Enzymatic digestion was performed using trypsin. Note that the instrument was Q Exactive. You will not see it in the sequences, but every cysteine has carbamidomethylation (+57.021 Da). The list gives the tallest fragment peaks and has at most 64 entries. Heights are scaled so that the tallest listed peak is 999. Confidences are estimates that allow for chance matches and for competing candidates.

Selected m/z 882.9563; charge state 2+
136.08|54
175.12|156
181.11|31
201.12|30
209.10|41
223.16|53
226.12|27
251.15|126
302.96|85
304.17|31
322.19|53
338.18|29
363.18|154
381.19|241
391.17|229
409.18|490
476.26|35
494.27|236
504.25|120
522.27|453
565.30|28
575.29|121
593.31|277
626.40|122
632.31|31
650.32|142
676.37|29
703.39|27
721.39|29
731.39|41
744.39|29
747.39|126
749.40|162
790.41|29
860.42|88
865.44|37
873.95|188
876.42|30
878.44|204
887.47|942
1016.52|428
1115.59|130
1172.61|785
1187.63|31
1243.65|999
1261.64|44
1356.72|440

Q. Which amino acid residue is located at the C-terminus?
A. R, that is, arginine.

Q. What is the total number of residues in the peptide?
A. Residues: 18.

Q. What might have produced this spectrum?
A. EAAHLAGVEPGGPAAVYR
Conf.: confident, 99%

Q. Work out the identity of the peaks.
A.
imm(Y) 136.08
y1 175.12
int AH-CO 181.11
int AH 209.10
int HL-CO 223.16
int GPA 226.12
int HL 251.15
int AHL 322.19
y2 338.18
a4 381.19
b4-H2O 391.17
b4 409.18
a5 494.27
b5-H2O 504.25
b5 522.27
b6-H2O 575.29
b6 593.31
b7-H2O 632.31
b7 650.32
y6 676.37
a8 721.39
b8-H2O 731.39
y15(2+) 747.39
b8 749.40
y8 790.41
b9-H2O 860.42
parent-H2O(2+) 873.95
b9 878.44
y9 887.47
y10 1016.52
y11 1115.59
y12 1172.61
y13 1243.65
y14 1356.72

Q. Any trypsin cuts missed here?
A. Missed sites: 0.

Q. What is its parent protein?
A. Uncharacterized protein (FRAAL3575, Q0RJU2), residues 131 to 148.